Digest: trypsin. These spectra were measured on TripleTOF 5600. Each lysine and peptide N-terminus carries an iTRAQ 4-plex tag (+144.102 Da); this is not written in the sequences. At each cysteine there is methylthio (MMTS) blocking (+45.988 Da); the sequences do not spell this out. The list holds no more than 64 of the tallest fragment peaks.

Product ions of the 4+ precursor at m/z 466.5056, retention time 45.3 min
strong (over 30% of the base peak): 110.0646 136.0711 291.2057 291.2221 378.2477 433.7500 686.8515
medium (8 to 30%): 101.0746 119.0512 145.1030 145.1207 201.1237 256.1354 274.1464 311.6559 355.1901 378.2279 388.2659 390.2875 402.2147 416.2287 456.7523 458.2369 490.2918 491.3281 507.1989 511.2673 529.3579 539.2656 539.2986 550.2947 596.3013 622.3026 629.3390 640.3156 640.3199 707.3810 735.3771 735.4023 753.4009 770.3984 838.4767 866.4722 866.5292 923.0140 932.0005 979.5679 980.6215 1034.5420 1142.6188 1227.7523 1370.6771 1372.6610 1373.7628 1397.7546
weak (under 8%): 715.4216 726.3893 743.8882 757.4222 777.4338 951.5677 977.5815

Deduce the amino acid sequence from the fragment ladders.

The precursor sits at m/z 466.5056 with charge 4+, so the neutral mass is 1861.993 Da.

b series, N-terminal end first, starting from the mass of a proton (1.007):
b2 402.2147: +401.2074 = perhaps A + W, or E + Q, after taking off the terminal +144.10 (order unknown)
b3 539.2656: +137.0509 = H
b4 640.3156: +101.0500 = T
b5 753.4009: +113.0853 = L/I
b6 866.4722: +113.0713 = L/I
b7 979.5679: +113.0957 = L/I
b8 1142.6188: +163.0509 = Y
b10 1372.6610: +230.0422 = possibly D + D
Delta (MH+ - H2O - last b): 472.33 = a gap that this step does not resolve

What the steps support is <gap 401.2074>HTLLLY<gap 230.0422><gap 472.33>; they leave the rest open. Any L could be I.

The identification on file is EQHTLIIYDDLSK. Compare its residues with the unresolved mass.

- (itraq4)-EQ: calculated 401.203, observed 401.2074
- DD: calculated 230.054, observed 230.0422
- LSK(itraq4): calculated 472.313, observed 472.33
Its calculated mass is 1862.003 Da, and the precursor gives 1861.993.

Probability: 0.99
Assignments: 378.2477 = y2 +SK | 491.3281 = y3 +L | 402.2147 = b2 +EQ | 539.2656 = b3 +H | 640.3156 = b4 +T | 753.4009 = b5 +L | 866.4722 = b6 +I | 433.7500 = b6++ | 979.5679 = b7 +I | 490.2918 = b7++ | 1142.6188 = b8 +Y | 629.3390 = b9++ +D | 1372.6610 = b10 +D | 686.8515 = b10++ | 622.3026 = b4-H2O | 311.6559 = b4-H2O++ | 735.4023 = b5-H2O | 511.2673 = a3 | 951.5677 = a7 | 201.1237 = internal LS